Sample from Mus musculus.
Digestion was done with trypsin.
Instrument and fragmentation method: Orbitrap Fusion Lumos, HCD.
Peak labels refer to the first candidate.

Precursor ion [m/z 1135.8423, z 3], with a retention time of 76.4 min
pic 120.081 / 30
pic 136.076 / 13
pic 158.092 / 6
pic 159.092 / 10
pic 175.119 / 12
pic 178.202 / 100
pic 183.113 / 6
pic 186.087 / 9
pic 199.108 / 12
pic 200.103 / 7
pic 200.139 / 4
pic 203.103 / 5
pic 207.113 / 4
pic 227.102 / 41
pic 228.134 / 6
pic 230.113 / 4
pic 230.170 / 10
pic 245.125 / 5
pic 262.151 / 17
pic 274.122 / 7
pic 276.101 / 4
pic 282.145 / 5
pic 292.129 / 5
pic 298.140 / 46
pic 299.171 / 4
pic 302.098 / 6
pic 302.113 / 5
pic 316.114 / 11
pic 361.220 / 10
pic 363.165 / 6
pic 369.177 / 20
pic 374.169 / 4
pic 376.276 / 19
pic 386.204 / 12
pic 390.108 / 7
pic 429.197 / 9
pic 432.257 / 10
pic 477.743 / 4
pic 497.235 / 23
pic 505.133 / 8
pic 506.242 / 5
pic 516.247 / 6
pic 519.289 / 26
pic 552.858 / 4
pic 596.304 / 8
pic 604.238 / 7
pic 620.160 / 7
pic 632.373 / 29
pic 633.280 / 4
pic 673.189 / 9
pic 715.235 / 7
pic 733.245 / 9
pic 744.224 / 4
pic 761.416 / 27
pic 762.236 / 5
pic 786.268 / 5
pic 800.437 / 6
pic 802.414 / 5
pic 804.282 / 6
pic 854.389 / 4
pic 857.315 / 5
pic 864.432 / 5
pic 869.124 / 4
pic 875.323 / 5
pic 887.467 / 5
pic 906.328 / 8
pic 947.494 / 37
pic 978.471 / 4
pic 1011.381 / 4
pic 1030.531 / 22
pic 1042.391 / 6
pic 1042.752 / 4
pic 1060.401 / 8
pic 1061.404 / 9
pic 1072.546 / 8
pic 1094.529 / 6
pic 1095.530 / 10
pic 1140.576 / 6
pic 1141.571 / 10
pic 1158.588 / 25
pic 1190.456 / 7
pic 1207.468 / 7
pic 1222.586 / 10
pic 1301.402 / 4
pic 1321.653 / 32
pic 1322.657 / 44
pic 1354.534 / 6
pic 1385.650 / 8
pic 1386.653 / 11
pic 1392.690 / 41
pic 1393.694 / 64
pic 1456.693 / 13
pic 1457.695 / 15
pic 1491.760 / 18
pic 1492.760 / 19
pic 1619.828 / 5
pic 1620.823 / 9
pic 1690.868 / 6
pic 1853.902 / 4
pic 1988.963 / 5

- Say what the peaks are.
  120.081 [immonium F] | 136.076 [immonium Y] | 158.092 [y1-NH3+] | 159.092 [immonium W] | 175.119 [y1+] | 200.103 [int. AAG] | 245.125 [y2-NH3+] | 262.151 [y2+] | 274.122 [b2+] | 298.140 [int. PEA] | 299.171 [int. AQV] | 302.098 [int. DDA] | 361.220 [y3+] | 363.165 [int. AYQ] | 369.177 [int. PEAA] | 374.169 [int. FPE] | 390.108 [int. C[Carbamidomethyl]GGD] | 432.257 [y4+] | 497.235 [int. PEAAQ] | 516.247 [int. WELS] | 519.289 [y5+] | 596.304 [int. PEAAQV] | 632.373 [y6+] | 715.235 [b7-H2O+] | 733.245 [b7+] | 761.416 [y7+] | 786.268 [b8-H2O+] | 804.282 [b8+] | 857.315 [b9-H2O+] | 875.323 [b9+] | 947.494 [y8+] | 1030.531 [y9-CH4SO+] | 1042.391 [b11-H2O+] | 1060.401 [b11+] | 1061.404 [b11+ M+1] | 1094.529 [y9+] | 1158.588 [y10-CH4SO+] | 1207.468 [b12+] | 1222.586 [y10+] | 1321.653 [y11-CH4SO+] | 1322.657 [y11-CH4SO+ M+1] | 1354.534 [b13+] | 1385.650 [y11+] | 1386.653 [y11+ M+1] | 1392.690 [y12-CH4SO+] | 1393.694 [y12-CH4SO+ M+1] | 1456.693 [y12+] | 1457.695 [y12+ M+1] | 1491.760 [y13-CH4SO+] | 1492.760 [y13-CH4SO+ M+1] | 1619.828 [y14-CH4SO+] | 1620.823 [y14-CH4SO+ M+1]

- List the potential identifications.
  LC[Carbamidomethyl]GGDDDAAGQFFPEAAQVAYQM[Oxidation]WELSAVSR
Probability: 99%

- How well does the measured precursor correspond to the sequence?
  From the calculated m/z, 1135.8432, an error of -0.8 ppm follows.